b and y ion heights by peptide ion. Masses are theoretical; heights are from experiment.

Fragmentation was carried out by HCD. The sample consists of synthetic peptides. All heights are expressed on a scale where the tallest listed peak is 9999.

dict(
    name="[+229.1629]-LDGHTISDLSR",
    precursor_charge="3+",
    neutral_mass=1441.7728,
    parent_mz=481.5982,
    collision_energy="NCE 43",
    ms2=[(175.119, 3000, "y1"), (262.151, 700, "y2"), (326.684, 1899, "b4²⁺"), (343.254, 1300, "b1"), (375.235, 5200, "y3"), (377.208, 1200, "b5²⁺"), (458.281, 7099, "b2"), (490.262, 900, "y4"), (515.303, 9999, "b3"), (577.294, 3899, "y5"), (652.362, 1000, "b4"), (690.378, 1700, "y6"), (791.426, 1400, "y7")]
)

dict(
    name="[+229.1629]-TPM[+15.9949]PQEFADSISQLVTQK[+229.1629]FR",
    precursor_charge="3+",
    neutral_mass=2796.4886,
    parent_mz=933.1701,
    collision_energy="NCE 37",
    ms2=[(175.119, 2359, "y1"), (322.187, 787, "y2"), (331.218, 9999, "b1"), (404.256, 562, "y4²⁺"), (454.779, 562, "y5²⁺"), (504.314, 787, "y6²⁺"), (560.856, 1124, "y7²⁺"), (575.306, 4382, "b3"), (624.885, 899, "y8²⁺"), (668.401, 1910, "y9²⁺"), (679.445, 899, "y3"), (724.943, 1124, "y10²⁺"), (768.459, 6181, "y11²⁺"), (800.417, 562, "b5"), (807.504, 787, "y4"), (825.972, 1011, "y12²⁺"), (861.491, 899, "y13²⁺"), (908.552, 3484, "y5"), (929.460, 1236, "b6"), (935.025, 1573, "y14²⁺"), (999.547, 1349, "y15²⁺"), (1007.620, 2472, "y6"), (1063.576, 1124, "y16²⁺"), (1112.102, 5507, "y17²⁺"), (1120.704, 1798, "y7"), (1234.146, 899, "y19²⁺"), (1248.763, 787, "y8"), (1262.592, 899, "b9"), (1335.795, 3371, "y9"), (1535.911, 1011, "y11")]
)

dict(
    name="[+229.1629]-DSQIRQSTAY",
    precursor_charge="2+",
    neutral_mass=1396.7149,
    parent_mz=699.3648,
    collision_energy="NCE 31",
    ms2=[(182.081, 1899, "y1"), (253.118, 1400, "y2"), (345.197, 5898, "b1"), (415.240, 3701, "b5²⁺"), (432.229, 900, "b2"), (441.198, 400, "y4"), (479.269, 1600, "b6²⁺"), (522.785, 1200, "b7²⁺"), (560.288, 4099, "b3"), (569.257, 400, "y5"), (573.309, 4299, "b8²⁺"), (608.828, 9101, "b9²⁺"), (673.372, 5000, "b4"), (725.358, 1500, "y6"), (829.473, 1000, "b5"), (838.442, 1400, "y7"), (966.500, 1100, "y8"), (1053.532, 9999, "y9"), (1216.648, 300, "b9")]
)

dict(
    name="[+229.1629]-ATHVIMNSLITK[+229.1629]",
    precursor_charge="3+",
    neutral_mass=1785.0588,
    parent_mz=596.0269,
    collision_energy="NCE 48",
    ms2=[(270.161, 6699, "b3²⁺"), (301.207, 1500, "b1"), (319.695, 3300, "b4²⁺"), (376.237, 600, "b5²⁺"), (376.276, 2300, "y1"), (402.255, 4799, "b2"), (441.757, 100, "b6²⁺"), (477.323, 4399, "y2"), (498.779, 100, "b7²⁺"), (539.314, 9999, "b3"), (590.407, 1700, "y3"), (638.382, 2099, "b4"), (703.492, 300, "y4"), (751.466, 400, "b5"), (790.524, 200, "y5"), (904.567, 100, "y6")]
)

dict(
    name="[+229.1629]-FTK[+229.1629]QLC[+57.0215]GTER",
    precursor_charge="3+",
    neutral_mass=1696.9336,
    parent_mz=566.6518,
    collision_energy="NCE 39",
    ms2=[(175.119, 9999, "y1"), (304.162, 638, "y2"), (377.239, 1277, "b1"), (418.276, 2127, "b3²⁺"), (462.231, 1064, "y4"), (478.286, 851, "b2"), (482.305, 4680, "b4²⁺"), (538.847, 3403, "b5²⁺"), (610.835, 851, "y8²⁺"), (618.862, 2340, "b6²⁺"), (622.261, 1489, "y5"), (647.373, 2553, "b7²⁺"), (661.358, 2978, "y9²⁺"), (697.897, 2127, "b8²⁺"), (762.418, 4043, "b9²⁺"), (863.404, 851, "y7")]
)

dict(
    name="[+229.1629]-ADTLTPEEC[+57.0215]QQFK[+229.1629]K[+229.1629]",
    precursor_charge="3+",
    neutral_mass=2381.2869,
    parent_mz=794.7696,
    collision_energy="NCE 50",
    ms2=[(301.207, 2099, "b1"), (376.276, 2400, "y1"), (416.234, 9999, "b2"), (517.282, 6498, "b3"), (630.366, 3200, "b4"), (713.400, 1300, "y7²⁺"), (731.414, 1600, "b5"), (733.534, 400, "y2"), (880.602, 300, "y3"), (957.509, 200, "b7")]
)

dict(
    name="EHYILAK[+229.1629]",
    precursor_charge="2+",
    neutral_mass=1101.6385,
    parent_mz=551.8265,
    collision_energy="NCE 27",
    ms2=[(267.109, 7299, "b2"), (364.192, 300, "b6²⁺"), (376.276, 3601, "y1"), (430.172, 7597, "b3"), (447.313, 7001, "y2"), (487.305, 1899, "y6²⁺"), (543.256, 2700, "b4"), (560.397, 9999, "y3"), (656.340, 1400, "b5"), (673.481, 6000, "y4"), (727.377, 600, "b6"), (836.544, 6498, "y5")]
)

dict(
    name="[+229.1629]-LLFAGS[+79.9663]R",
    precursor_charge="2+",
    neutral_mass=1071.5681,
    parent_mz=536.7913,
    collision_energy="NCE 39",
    ms2=[(175.119, 1899, "y1"), (343.254, 9999, "b1"), (456.338, 4599, "b2"), (603.407, 5097, "b3"), (674.444, 3200, "b4")]
)

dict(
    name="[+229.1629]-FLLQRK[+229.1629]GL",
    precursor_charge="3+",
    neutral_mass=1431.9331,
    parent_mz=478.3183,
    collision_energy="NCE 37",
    ms2=[(132.102, 500, "y1"), (189.123, 800, "y2"), (351.745, 300, "y4²⁺"), (377.239, 4799, "b1"), (415.774, 600, "y5²⁺"), (444.287, 1100, "b5²⁺"), (490.323, 9999, "b2"), (528.858, 2300, "y7²⁺"), (546.381, 3798, "y3"), (603.407, 5097, "b3"), (731.465, 1000, "b4"), (887.566, 500, "b5")]
)

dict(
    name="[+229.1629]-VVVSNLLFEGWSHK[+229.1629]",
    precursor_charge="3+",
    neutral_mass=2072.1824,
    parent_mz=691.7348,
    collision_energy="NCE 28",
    ms2=[(257.171, 3000, "y2²⁺"), (300.687, 3000, "y3²⁺"), (329.239, 1333, "b1"), (376.276, 5668, "y1"), (393.727, 1666, "y4²⁺"), (422.237, 3999, "y5²⁺"), (428.307, 1666, "b2"), (486.759, 1666, "y6²⁺"), (513.335, 5668, "y2"), (527.375, 1999, "b3"), (560.293, 1999, "y7²⁺"), (600.367, 7997, "y3"), (614.407, 1000, "b4"), (616.835, 666, "y8²⁺"), (728.450, 9999, "b5"), (786.446, 1999, "y4"), (841.534, 9330, "b6"), (843.467, 5668, "y5"), (872.983, 333, "y13²⁺"), (954.619, 6000, "b7"), (972.510, 3667, "y6"), (1101.687, 1333, "b8"), (1119.578, 3667, "y7"), (1230.729, 1666, "b9"), (1232.662, 1000, "y8"), (1287.751, 1999, "b10")]
)

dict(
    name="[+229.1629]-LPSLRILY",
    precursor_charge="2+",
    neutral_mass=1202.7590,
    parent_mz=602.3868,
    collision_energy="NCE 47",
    ms2=[(182.081, 900, "y1"), (295.165, 800, "y2"), (343.254, 9999, "b1"), (398.766, 3100, "b5²⁺"), (440.307, 700, "b2"), (455.308, 500, "b6²⁺"), (527.339, 8398, "b3"), (564.350, 700, "y4"), (640.423, 2700, "b4"), (677.434, 700, "y5"), (764.466, 900, "y6"), (796.524, 200, "b5"), (861.519, 6298, "y7")]
)